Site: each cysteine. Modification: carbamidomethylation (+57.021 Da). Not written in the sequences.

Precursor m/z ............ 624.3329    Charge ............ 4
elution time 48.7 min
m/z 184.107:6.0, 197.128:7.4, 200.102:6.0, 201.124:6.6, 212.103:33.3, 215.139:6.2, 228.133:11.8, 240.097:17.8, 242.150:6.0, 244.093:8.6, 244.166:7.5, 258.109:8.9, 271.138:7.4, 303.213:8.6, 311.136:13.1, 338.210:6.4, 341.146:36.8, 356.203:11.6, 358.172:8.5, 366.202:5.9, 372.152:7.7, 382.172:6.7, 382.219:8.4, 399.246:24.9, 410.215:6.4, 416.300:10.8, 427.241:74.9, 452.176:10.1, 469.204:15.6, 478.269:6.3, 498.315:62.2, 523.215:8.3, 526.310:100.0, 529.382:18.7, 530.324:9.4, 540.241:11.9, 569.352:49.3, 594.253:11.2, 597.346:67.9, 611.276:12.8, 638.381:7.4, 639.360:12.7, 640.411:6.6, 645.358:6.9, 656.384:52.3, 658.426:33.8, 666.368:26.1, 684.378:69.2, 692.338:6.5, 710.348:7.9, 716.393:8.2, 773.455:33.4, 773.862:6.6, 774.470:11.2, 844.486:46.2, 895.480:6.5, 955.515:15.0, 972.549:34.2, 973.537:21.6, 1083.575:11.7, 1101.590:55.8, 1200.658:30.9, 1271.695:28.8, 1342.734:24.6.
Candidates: {"RAAGAVASPNEQAAVEQADELLRK": "99%"}
Modifications: none
Precursor error: +3.6 ppm
Backbone bonds with an ion: 17 of 23
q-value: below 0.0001
From protein: Nuclear pore complex protein (NUP155) (LMXM_36_6890, E9AUC5)
Residues: 1272-1295
Organism: Leishmania mexicana
Neutral mass: 2493.302 Da
Ions assigned: 184.107: internal PN-CO, 200.102: internal QA, 212.103: internal PN, 228.133: internal GAV, 240.097: internal EQ-H2O, 242.150: internal AVA, 244.093: internal NE, 258.109: internal EQ, 271.138: internal QAA, 303.213: y2, 341.146: internal PNE, 356.203: b4, 372.152: internal NEQ, 399.246: a5, 410.215: b5-NH3, 416.300: y3, 427.241: b5, 469.204: internal PNEQ, 478.269: y8-NH3++, 498.315: a6, 526.310: b6, 529.382: y4, 540.241: internal PNEQA, 569.352: a7, 597.346: b7, 611.276: internal PNEQAA, 640.411: y5-H2O, 656.384: a8, 658.426: y5, 666.368: b8-H2O, 684.378: b8, 773.455: y6, 844.486: y7, 895.480: b10, 955.515: y8-NH3, 972.549: y8, 1083.575: y9-H2O, 1101.590: y9, 1200.658: y10, 1271.695: y11, 1342.734: y12

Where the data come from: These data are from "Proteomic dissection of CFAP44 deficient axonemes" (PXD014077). Sample source (organism): Leishmania mexicana MHOM/GT/2001/U1103. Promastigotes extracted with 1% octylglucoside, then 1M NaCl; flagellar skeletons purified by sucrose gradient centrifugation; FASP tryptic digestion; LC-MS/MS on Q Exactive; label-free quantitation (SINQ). The sample: strain: MHOM/GT/2001/U1103 Cas9 T7; material: flagellar skeletons (axonemes) of promastigotes; genotype: parental (Cas9 T7); extract: detergent- and salt-insoluble flagellar skeleton fraction. Enzyme: trypsin. Instrument and fragmentation method: Q Exactive, HCD.